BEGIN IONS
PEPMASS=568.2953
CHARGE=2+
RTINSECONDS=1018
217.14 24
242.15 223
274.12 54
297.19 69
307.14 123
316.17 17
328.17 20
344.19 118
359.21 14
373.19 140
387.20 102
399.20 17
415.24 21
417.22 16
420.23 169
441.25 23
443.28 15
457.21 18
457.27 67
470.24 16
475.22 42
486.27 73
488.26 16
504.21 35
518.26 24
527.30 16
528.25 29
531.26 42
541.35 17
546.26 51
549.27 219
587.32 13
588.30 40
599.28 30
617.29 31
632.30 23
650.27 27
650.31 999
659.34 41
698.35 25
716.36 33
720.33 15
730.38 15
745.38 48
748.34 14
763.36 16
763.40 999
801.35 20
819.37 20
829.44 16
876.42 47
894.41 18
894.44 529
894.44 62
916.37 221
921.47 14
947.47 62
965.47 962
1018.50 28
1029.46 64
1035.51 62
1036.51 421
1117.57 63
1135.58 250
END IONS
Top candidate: VAAMLTELC[Carbamidomethyl]K
Confidence in the match: 0.99
Theoretical neutral mass: 1134.5777 Da | Precursor error: -1.5 ppm | Bonds covered: 8 of 9 | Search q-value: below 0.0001 | Protein's organism: Akkermansia muciniphila | Observed mass: 1134.576 Da | Order not fixed by the main ion series: C9-K10
Peaks accounted for: 242.15 -> b3 | 274.12 -> internal LC[Carbamidomethyl] | 307.14 -> y2 | 316.17 -> internal AML | 373.19 -> b4 | 387.20 -> internal AAML | 417.22 -> internal AMLT | 420.23 -> y3 | 475.22 -> internal MLTE | 486.27 -> b5 | 504.21 -> internal TELC[Carbamidomethyl] | 531.26 -> y4-H2O | 549.27 -> y4 | 587.32 -> b6 | 632.30 -> y5-H2O | 650.31 -> y5 | 698.35 -> b7-H2O | 716.36 -> b7 | 745.38 -> y6-H2O | 763.40 -> y6 | 829.44 -> b8 | 876.42 -> y7-H2O | 894.44 -> y7 | 947.47 -> y8-H2O | 965.47 -> y8 | 1018.50 -> y9-H2O | 1036.51 -> y9 | 1135.58 -> precursor

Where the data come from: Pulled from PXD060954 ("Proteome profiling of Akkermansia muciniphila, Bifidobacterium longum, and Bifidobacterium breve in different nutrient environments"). Origin (species): Akkermansia muciniphila ATCC BAA-835. The study asks how glycans shape growth and protein expression of Akkermansia muciniphila, Bifidobacterium breve and Bifidobacterium longum in monoculture and pairwise co-culture. Cultures were grown anaerobically for 24 h in BHI base medium alone or with glucose + N-acetylglucosamine, mucin or arabinoxylan, with three biological replicates each, and analysed by label-free proteomics. Peptides were produced with trypsin as the protease. What were the spectra measured on? timsTOF Pro.